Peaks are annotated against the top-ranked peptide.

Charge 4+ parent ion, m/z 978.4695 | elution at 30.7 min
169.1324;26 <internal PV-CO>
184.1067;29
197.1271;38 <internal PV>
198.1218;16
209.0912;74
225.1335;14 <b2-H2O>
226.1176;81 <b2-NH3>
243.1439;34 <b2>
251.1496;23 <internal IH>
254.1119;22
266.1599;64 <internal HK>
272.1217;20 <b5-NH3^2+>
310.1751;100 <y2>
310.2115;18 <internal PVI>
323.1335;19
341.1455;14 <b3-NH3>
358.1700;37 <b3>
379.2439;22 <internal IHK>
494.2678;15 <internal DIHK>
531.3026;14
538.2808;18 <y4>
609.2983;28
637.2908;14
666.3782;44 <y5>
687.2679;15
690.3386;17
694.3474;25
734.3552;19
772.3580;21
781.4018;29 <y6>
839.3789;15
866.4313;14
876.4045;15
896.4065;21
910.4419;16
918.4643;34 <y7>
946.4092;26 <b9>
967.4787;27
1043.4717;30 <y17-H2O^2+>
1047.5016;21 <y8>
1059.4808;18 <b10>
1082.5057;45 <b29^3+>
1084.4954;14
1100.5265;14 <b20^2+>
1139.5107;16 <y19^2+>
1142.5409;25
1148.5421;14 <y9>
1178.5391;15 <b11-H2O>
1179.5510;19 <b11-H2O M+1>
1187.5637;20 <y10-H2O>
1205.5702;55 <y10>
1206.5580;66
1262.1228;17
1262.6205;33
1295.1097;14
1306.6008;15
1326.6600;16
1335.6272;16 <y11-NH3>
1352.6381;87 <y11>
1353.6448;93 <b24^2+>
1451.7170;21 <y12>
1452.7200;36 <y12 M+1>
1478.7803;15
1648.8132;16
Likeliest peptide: NKDTTAAEDIHKPVISSNYDM(+15.99)LVFGTEHDKLDYK (fairly high)
Formula: C171H264N44O59S; Calculated monoisotopic mass: 3909.8731 Da; Cleavages seen: 16 of 33; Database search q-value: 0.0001; Organism: Flavobacterium johnsoniae; Order not fixed by the main ion series: N1-K2, T4-D9, H11-I15, S16-D20, M21-L22, L31-D32, Y33-K34

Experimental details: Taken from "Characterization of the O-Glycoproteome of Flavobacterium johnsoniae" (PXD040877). The sample derives from Flavobacterium johnsoniae UW101. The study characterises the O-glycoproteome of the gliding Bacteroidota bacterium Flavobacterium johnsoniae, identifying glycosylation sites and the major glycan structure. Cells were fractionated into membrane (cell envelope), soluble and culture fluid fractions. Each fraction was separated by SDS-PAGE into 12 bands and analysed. The sample: strain: UW101; material: soluble fraction; extract: SDS-PAGE gel bands, trypsin digest. The digest was prepared with trypsin. MS instrument: Orbitrap Fusion Lumos.